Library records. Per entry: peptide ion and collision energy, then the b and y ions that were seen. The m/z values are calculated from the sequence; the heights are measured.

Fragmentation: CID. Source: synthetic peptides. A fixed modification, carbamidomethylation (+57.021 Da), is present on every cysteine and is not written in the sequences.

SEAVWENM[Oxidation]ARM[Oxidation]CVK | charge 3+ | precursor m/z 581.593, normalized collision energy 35
217.082 13 b2
246.181 1 y2
277.127 1 y4^2
288.119 17 b3
355.178 1 y5^2
387.187 16 b4
390.696 1 y6^2
406.212 1 y3
464.214 1 y7^2
521.236 8 y8^2
553.247 1 y4
573.267 14 b5
669.284 1 b11^2
678.797 100 y10^2
702.309 1 b6
709.348 1 y5
728.331 31 y11^2
749.300 1 b12^2
763.849 95 y12^2
780.385 1 y6
798.834 1 b13^2
816.352 1 b7
828.371 1 y13^2
963.388 1 b8
1034.425 1 b9
1190.526 1 b10

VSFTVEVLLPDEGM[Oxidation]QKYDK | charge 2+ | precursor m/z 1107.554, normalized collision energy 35
425.203 2 y3
435.224 2 b4
534.292 5 b5
553.298 3 y4
565.245 1 y9^2
613.772 1 y10^2
663.335 4 b6
670.314 1 y11^2
681.357 1 y5
762.403 6 b7
776.390 7 y13^2
828.392 8 y6
840.911 8 y14^2
875.487 13 b8
885.413 12 y7
890.445 4 y15^2
895.456 2 b16^2
940.969 6 y16^2
988.571 15 b9
1014.456 25 y8
1014.503 25 y17^2
1034.501 20 b18^2
1058.019 13 y18^2
1085.624 25 b10
1129.483 6 y9
1200.651 1 b11
1226.536 100 y10
1329.694 6 b12
1339.620 32 y11
1386.715 5 b13
1452.704 18 y12
1533.750 5 b14
1551.772 10 y13
1661.809 4 b15
1680.815 5 y14
1779.883 5 y15
1880.931 1 y16
1952.967 4 b17

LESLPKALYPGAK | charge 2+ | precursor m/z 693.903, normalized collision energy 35
218.150 1 y2
243.134 11 b2
275.171 2 y3
330.166 14 b3
360.208 1 y7^2
370.221 1 b7^2
372.224 31 y4
424.255 2 y8^2
443.250 2 b4
472.782 31 y9^2
508.295 1 b9^2
529.324 7 y10^2
535.287 11 y5
540.303 1 b5
556.821 1 b10^2
572.840 35 y11^2
585.332 1 b11^2
637.361 9 y12^2
648.372 10 y6
668.398 3 b6
719.409 14 y7
739.435 3 b7
847.504 6 y8
852.519 7 b8
944.556 100 y9
1015.582 21 b9
1057.641 4 y10
1112.635 1 b10
1144.672 10 y11
1169.656 1 b11
1240.694 6 b12
1273.715 1 y12

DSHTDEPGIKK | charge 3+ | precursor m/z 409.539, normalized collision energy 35
138.108 1 y2^2
147.113 6 y1
170.566 1 b3^2
194.650 1 y3^2
203.066 3 b2
221.090 1 b4^2
223.160 2 y4^2
271.687 100 y5^2
275.208 6 y2
278.604 3 b5^2
336.208 14 y6^2
340.125 5 b3
343.125 7 b6^2
388.292 20 y3
391.651 19 b7^2
420.162 2 b8^2
441.173 5 b4
444.245 16 y8^2
445.313 14 y4
512.775 30 y9^2
540.751 9 b10^2
542.366 19 y5
556.200 23 b5
556.291 23 y10^2
671.409 2 y6
685.242 36 b6
786.436 1 y7
839.317 1 b8
952.401 1 b9

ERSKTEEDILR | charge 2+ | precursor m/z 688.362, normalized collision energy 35
286.151 5 b2
288.203 2 y2
301.666 1 b5^2
323.182 1 y5^2
366.188 2 b6^2
373.183 1 b3
401.287 64 y3
430.709 1 b7^2
438.227 1 y7^2
488.223 3 b8^2
501.278 3 b4
502.275 1 y8^2
516.314 16 y4
544.765 3 b9^2
545.791 2 y9^2
601.307 2 b10^2
602.326 2 b5
623.841 100 y10^2
645.357 16 y5
731.368 11 b6
774.399 5 y6
860.411 12 b7
875.447 10 y7
975.438 62 b8
1003.542 5 y8
1088.522 4 b9
1090.574 19 y9
1201.606 12 b10

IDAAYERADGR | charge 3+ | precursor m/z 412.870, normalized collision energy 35
175.119 1 y1
209.606 1 y4^2
229.118 13 b2
232.140 4 y2
287.656 1 y5^2
300.155 3 b3
347.167 1 y3
352.178 3 y6^2
371.193 1 b4
410.203 1 b7^2
418.204 1 y4
433.709 13 y7^2
445.722 1 b8^2
469.228 11 y8^2
503.235 2 b9^2
504.746 100 y9^2
531.746 1 b10^2
534.256 1 b5
562.260 49 y10^2
574.306 1 y5
663.298 1 b6

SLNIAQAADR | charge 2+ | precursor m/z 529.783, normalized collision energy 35
175.119 6 y1
201.123 10 b2
290.146 17 y2
315.166 21 b3
316.162 4 y6^2
361.183 20 y3
428.250 51 b4
429.725 32 y8^2
432.220 23 y4
486.267 4 y9^2
499.287 23 b5
560.279 38 y5
627.346 9 b6
631.316 100 y6
698.383 21 b7
744.400 21 y7
769.420 8 b8
858.443 48 y8
884.447 4 b9
971.527 1 y9

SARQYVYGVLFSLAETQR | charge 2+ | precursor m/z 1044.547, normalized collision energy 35
303.178 2 y2
315.178 17 b3
404.225 60 y3
443.236 15 b4
512.764 6 b9^2
533.268 13 y4
569.306 7 b10^2
582.325 40 y10^2
604.305 26 y5
606.299 21 b5
686.356 4 b12^2
692.367 7 y12^2
705.368 29 b6
717.389 24 y6
778.417 5 b14^2
804.421 48 y7
823.433 6 y14^2
868.431 30 b7
887.462 4 y15^2
893.462 9 b16^2
925.453 18 b8
951.489 54 y8
957.491 47 b17^2
1001.031 17 y17^2
1024.521 100 b9
1064.573 56 y9
1137.605 33 b10
1163.642 18 y10
1220.663 63 y11
1284.674 27 b11
1371.706 14 b12
1383.727 62 y12
1482.795 24 y13
1484.790 61 b13
1555.827 11 b14
1645.858 10 y14
1684.869 21 b15
1773.917 7 y15
1785.917 2 b16
1913.976 5 b17

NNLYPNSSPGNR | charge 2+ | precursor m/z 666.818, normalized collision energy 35
229.093 8 b2
289.162 1 y2
309.154 1 y6^2
342.177 38 b3
346.183 1 y3
366.175 1 y7^2
414.702 1 y8^2
443.236 16 y4
496.233 3 y9^2
505.241 36 b4
530.268 2 y5
552.775 2 y10^2
602.293 1 b5
609.797 1 y11^2
617.300 3 y6
716.336 1 b6
731.343 1 y7
803.368 1 b7
828.396 100 y8
890.400 6 b8
987.453 1 b9
991.459 30 y9
1044.474 1 b10
1104.543 5 y10
1158.517 1 b11

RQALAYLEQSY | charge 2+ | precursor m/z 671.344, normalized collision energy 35
269.113 23 y2
285.167 2 b2
352.198 1 b6^2
356.204 3 b3
397.172 12 y3
408.740 4 b7^2
469.288 18 b4
473.261 14 b8^2
526.214 12 y4
540.325 39 b5
580.807 100 b10^2
639.298 28 y5
703.389 48 b6
802.362 22 y6
816.473 56 b7
873.399 10 y7
945.515 42 b8
986.483 3 y8
1057.520 1 y9
1073.574 40 b9
1160.606 3 b10
1185.579 1 y10

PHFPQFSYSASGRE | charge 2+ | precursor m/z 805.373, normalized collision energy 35
235.119 21 b2
304.162 1 y2
361.183 1 y3
382.187 14 b3
385.177 1 y7^2
421.203 1 b7^2
448.215 2 y4
479.240 1 b4
502.228 1 y9^2
519.252 2 y5
546.251 1 b9^2
566.257 1 y10^2
581.769 1 b10^2
606.284 5 y6
607.299 4 b5
614.783 4 y11^2
625.285 1 b11^2
653.796 1 b12^2
688.318 22 y12^2
731.847 4 b13^2
754.367 4 b6
756.847 18 y13^2
769.348 6 y7
841.399 1 b7
856.380 8 y8
1003.448 5 y9
1004.462 6 b8
1091.495 1 b9
1131.506 2 y10
1162.532 2 b10
1228.559 100 y11
1249.564 1 b11
1306.585 1 b12
1375.628 34 y12
1512.687 1 y13